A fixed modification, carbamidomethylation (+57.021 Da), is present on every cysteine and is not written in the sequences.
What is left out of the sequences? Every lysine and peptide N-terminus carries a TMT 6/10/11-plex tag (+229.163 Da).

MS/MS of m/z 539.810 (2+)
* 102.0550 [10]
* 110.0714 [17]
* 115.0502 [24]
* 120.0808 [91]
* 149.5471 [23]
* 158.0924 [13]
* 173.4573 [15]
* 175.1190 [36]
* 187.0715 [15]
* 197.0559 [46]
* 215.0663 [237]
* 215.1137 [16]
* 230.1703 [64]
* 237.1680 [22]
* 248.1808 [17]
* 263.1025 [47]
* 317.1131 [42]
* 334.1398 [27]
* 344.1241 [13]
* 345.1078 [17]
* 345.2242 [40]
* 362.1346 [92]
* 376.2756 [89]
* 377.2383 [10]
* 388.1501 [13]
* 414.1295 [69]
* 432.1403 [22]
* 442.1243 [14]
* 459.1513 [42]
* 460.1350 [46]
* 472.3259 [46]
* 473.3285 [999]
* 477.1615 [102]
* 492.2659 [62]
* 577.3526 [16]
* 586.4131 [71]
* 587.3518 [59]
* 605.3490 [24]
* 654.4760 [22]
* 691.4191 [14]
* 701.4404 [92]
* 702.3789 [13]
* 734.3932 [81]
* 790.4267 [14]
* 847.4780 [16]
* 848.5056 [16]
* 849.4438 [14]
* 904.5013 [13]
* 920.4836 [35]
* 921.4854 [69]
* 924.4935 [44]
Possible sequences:
#1 FDIEIGR (prob. 95%)
Modified residues: only the fixed ones
Monoisotopic mass: 1077.6021 Da
Matched intensity: 19%
Backbone bonds with an ion: 6 of 6
Precursor neutral mass: 1077.605 Da
What each peak is:
120.0808: immonium F
734.3932: b4
230.1703: cleaved tag
492.2659: b2
587.3518: y5
345.2242: y3
175.1190: y1
605.3490: b3
215.1137: y2-NH3
847.4780: b5
577.3526: a3
702.3789: y6
904.5013: b6
158.0924: y1-NH3
377.2383: b1
102.0550: immonium E

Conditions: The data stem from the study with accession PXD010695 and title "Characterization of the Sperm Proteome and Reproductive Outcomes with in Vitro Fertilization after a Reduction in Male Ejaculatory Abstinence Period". The material is from Homo sapiens. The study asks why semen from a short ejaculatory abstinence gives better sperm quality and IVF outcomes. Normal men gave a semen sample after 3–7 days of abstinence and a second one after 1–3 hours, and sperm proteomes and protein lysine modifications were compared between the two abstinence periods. Sample details: material: sperm from semen; clinical group: normal. Enzyme: trypsin. Which instrument and fragmentation? Orbitrap Fusion and HCD.